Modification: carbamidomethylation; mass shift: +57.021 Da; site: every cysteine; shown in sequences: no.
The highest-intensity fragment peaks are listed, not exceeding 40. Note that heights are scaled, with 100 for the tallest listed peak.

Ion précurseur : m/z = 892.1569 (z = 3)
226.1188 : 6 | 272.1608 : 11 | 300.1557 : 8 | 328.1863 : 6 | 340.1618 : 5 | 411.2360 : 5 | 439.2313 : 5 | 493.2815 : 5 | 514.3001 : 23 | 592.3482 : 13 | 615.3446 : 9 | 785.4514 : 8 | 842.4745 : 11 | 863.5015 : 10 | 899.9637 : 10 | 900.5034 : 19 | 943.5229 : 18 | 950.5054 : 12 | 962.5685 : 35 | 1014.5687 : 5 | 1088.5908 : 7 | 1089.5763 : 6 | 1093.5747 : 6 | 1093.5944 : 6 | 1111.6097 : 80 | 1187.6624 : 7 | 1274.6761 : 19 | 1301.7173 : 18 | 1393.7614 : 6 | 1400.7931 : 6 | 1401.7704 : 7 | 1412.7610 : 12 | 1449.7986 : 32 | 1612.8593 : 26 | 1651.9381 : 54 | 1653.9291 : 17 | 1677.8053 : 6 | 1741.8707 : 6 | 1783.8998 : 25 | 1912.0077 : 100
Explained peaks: 514.3001 y5, 615.3446 y6 +T, 785.4514 y8 +GL, 842.4745 y9 +G, 943.5229 y10 +T, 1014.5687 y11 +A, 1111.6097 y12 +P, 1274.6761 y13 +Y, 272.1608 b3 +TGI, 863.5015 b10, 962.5685 b11 +V, 1301.7173 b16, 1400.7931 b17 +V, 1093.5944 y12-H2O, 1412.7610 y15-H2O, 226.1188 PAG internal, 340.1618 PGAGG internal, 439.2313 PGAGGV internal, 493.2815 PAGPGI internal
Call: TGIVPAGPGIVPGAGGVYPATGGLTPAQAK (probable)
Modifications: none; Elemental formula: C121H196N32O36; Theoretical neutral mass: 2673.4490 Da; Intensity explained: 44%; Bond coverage: 12 of 29; Protein match: Elastin (elna, A0A8N1TQS2); Species: Danio rerio; Order taken from the database: T1-I3, V4-I10, P12-G16, G23-L24, P26-K30

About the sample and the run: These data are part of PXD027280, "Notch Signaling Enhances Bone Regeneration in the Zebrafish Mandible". The biological material was derived from Danio rerio. The proteins underwent trypsin digestion. MS/MS acquired on Q Exactive HF. These are deconvoluted peaks, so an ion of higher charge, the precursor included, can appear at its 1+ m/z.